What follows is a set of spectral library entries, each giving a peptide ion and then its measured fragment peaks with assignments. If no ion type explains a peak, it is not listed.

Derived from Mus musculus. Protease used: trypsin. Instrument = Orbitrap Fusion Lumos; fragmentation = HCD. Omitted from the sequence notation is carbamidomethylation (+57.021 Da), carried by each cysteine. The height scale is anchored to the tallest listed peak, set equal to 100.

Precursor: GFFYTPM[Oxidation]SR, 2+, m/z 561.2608
120.081 84 Imm-F
136.076 18 Imm-Y
175.120 6 y1
177.103 61 a2
205.097 18 b2
265.120 5 internal YT
295.142 16 y5-H2O^2
352.166 26 b3
442.240 15 y4-CH4SO
450.209 22 y7-H2O^2
459.220 6 y7^2
506.241 61 y4
552.253 9 parent-H2O^2
559.256 6 internal FFYT
607.290 77 y5
706.357 33 y6-CH4SO
752.344 9 y6-H2O
770.352 100 y6
853.422 24 y7-CH4SO
899.411 8 y7-H2O
917.420 45 y7
P(correct): 0.99

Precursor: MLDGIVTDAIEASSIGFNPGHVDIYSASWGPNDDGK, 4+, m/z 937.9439
136.076 14 Imm-Y
159.092 34 Imm-W
204.134 7 y2
217.138 23 a2
245.133 10 b2
286.139 8 internal LDG
328.189 9 internal VDI
360.160 7 b3
417.182 13 b4
444.696 8 y8^2
502.271 14 a5
530.264 22 b5
629.337 17 b6
645.285 38 y6
702.307 100 y7
845.412 8 b8
888.386 40 y8
916.450 26 b9
957.939 24 y18^2
975.419 46 y9
1014.971 8 y19^2
1029.531 21 b10
1046.456 17 y10
1088.501 18 y20^2
1108.005 7 y21-H2O^2
1117.007 59 y21^2
1133.485 17 y11
1158.575 20 b11
1170.561 13 b23^2
1173.565 18 y22^2
1217.071 13 y23^2
1218.590 7 b24-NH3^2
1227.107 7 b24^2
1229.601 11 b12
1360.613 9 y26^2
1385.658 8 b14-H2O
1422.687 7 b28-NH3^2
P(correct): 0.99

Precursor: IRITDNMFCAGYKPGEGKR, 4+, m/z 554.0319
120.081 43 Imm-F
133.044 8 Imm-C(cam)
136.075 4 Imm-Y
175.120 8 y1
204.080 4 internal CA-CO
232.075 5 internal CA
289.098 8 internal CAG
292.165 4 internal YK
308.106 3 internal FC
322.179 4 y6^2
354.863 3 y10^3
357.201 5 b6^2
360.236 4 y3
386.228 5 y7^2
408.206 10 y11^3
414.208 3 b7-NH3^2
422.723 6 b7^2
452.161 4 internal CAGY
457.230 5 y12^3
496.272 30 y9^2
531.790 54 y10^2
546.304 4 y5
599.351 11 b5
603.298 7 y11-NH3^2
611.805 100 y11^2
643.355 58 y6
685.340 41 y12^2
713.397 61 b6
750.858 4 y13^2
771.451 8 y7
816.441 15 a7
844.438 67 b7
934.506 3 y8
974.484 5 b8-NH3
991.516 24 b8
1062.572 3 y10
P(correct): 0.99

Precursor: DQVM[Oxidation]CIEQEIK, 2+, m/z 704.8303
129.102 17 y1-H2O
147.112 32 y1
226.082 11 b2-H2O
227.065 22 b2-NH3
244.094 100 b2
260.196 17 y2
343.160 25 b3
490.192 10 b4
533.749 17 y8^2
583.274 25 y9^2
646.335 37 y5
759.417 17 y6
919.467 84 y7
1002.485 25 y8-CH4SO
1066.494 93 y8
1101.560 21 y9-CH4SO
1165.556 48 y9
P(correct): 0.99

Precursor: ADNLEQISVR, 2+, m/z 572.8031
159.076 5 a2
175.118 16 y1
187.072 16 b2
301.116 35 b3
361.222 39 y3
474.304 22 y4
585.335 8 y5-NH3
602.369 47 y5
713.397 10 y6-H2O
731.412 100 y6
844.493 36 y7
958.517 12 y8
P(correct): 0.99

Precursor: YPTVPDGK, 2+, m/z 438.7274
129.102 23 y1-H2O
136.076 52 Imm-Y
147.112 19 y1
186.124 6 y2-H2O
199.108 9 internal PT
204.135 44 y2
233.128 25 a2
261.124 8 b2
280.166 8 internal PTV-H2O
298.179 8 internal PTV
357.197 100 y7^2
398.204 11 y4-H2O
416.216 85 y4
510.259 13 internal PTVPD
515.285 21 y5
616.331 47 y6
673.330 8 b6
713.390 33 y7
P(correct): 0.99